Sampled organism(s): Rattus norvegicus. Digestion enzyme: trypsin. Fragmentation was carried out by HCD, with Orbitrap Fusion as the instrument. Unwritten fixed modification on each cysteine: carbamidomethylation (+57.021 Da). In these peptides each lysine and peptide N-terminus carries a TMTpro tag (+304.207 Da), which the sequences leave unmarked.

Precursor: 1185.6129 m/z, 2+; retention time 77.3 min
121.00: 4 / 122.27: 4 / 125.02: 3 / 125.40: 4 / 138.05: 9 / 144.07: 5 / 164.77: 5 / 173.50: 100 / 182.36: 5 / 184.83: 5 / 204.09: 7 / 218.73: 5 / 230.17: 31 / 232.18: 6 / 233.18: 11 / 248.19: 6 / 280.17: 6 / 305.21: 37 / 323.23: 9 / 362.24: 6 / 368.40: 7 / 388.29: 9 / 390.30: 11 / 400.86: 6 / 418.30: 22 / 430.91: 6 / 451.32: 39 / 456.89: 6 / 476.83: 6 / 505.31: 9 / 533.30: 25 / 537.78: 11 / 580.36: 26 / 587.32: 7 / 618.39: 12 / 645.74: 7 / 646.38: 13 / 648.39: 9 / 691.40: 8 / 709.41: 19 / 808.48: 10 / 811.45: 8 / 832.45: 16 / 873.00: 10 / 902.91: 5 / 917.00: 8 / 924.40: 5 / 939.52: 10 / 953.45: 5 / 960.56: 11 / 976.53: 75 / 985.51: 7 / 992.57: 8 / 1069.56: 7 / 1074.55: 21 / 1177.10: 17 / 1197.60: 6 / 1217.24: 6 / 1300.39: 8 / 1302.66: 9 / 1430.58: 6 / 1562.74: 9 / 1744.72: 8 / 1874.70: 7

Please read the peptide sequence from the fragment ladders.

The precursor is at m/z 1185.6129, its charge is 2+, and its neutral mass is 2369.211 Da.

y series read C-terminus first; origin at water plus a proton (19.018):
y1 451.32: +432.30 = K(+304.21)
y2 580.36: +129.04 = E
y3 709.41: +129.05 = E
y4 808.48: +99.07 = V
y5 939.52: +131.04 = M
y7 1197.60: +258.08 = perhaps E + E
The last y ion falls 1172.62 short of MH+, which corresponds to a gap, left open

Reading from the N-terminal end, the b series starts at a proton (1.007):
b1 362.24: +361.23 = G with the terminal +304.21
b3 533.30: +171.06 = a gap consistent with G + N
b4 646.38: +113.08 = L/I
b 832.45: +186.07 = a gap consistent with W, or A + D, or E + G
b 1074.55: +242.10 = a gap consistent with N + Q
b 1302.66: +228.11 = a gap consistent with D + L/I, or E + V, or M + P
b 1562.74: +260.08 = a gap consistent with E + M

b 1074.55 plus y 1197.60 differs from the neutral mass plus two protons by 99.08 = V
b 1302.66 plus y 1197.60 differs from the neutral mass plus two protons by 129.03 = E
b 1302.66 plus y 939.52 differs from the neutral mass plus two protons by 129.05 = E

Reading, N- to C-terminus: G[171.06]L[186.07][242.10]VEEMVEEK (unresolved stretches are given as masses). L is written for L/I.

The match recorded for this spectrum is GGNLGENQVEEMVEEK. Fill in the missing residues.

GN accounts for the 171.06 gap (calc. 171.064).
GE accounts for the 186.07 gap (calc. 186.064).
NQ accounts for the 242.10 gap (calc. 242.102).
Peptide mass: 2369.203 Da (calculated).

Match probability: 99%
Fragment assignments: 305.21 [cleaved tag]; 362.24 [b1]; 451.32 [y1]; 505.31 [a3]; 533.30 [b3]; 580.36 [y2]; 618.39 [a4]; 646.38 [b4]; 691.40 [y3-18]; 709.41 [y3]; 808.48 [y4]; 832.45 [b6]; 939.52 [y5]; 1074.55 [b8]; 1177.10 [p-17^2]; 1197.60 [y7]; 1302.66 [b10]; 1562.74 [b12]